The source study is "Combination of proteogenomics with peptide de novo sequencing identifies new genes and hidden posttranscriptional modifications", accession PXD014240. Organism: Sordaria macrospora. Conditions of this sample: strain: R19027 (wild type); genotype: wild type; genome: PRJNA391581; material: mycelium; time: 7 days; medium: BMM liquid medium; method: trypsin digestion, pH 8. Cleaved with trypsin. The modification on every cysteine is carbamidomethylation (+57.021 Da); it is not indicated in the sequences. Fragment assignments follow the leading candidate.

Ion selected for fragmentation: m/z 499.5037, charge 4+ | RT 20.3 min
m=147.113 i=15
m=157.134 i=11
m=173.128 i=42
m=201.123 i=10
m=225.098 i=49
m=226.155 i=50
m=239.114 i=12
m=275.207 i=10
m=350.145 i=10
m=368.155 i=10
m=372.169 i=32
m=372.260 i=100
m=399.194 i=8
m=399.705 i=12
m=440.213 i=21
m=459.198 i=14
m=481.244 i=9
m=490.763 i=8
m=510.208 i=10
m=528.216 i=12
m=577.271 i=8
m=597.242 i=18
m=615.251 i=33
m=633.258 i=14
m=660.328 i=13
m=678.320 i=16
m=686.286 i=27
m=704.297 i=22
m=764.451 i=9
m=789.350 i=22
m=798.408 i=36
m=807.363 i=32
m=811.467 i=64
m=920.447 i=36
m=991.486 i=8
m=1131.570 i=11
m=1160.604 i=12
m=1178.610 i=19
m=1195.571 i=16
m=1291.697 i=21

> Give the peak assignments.
147.113  y1
275.207  y2
372.260  y3
811.467  y7
1178.610  y10
1291.697  y11
225.098  b2
372.169  b3
459.198  b4
633.258  b6
704.297  b7
1160.604  y10-H2O
528.216  b5-H2O
615.251  b6-H2O
686.286  b7-H2O
226.155  int PK
239.114  int TH
350.145  int ETH-H2O
368.155  int ETH
440.213  int PNLD

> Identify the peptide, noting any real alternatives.
SHFSSSALETHPNLDPKK 99%

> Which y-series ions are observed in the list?
y1, y2, y3, y7, y10 and y11.

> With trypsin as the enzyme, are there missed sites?
The enzyme failed to cut after K17, giving a count of 1.

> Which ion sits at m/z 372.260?
m/z 372.260: y3, the last 3 residues (PKK), charge 1+.

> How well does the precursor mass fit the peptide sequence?
Error in ppm: 0.0 (calculated m/z 499.5037).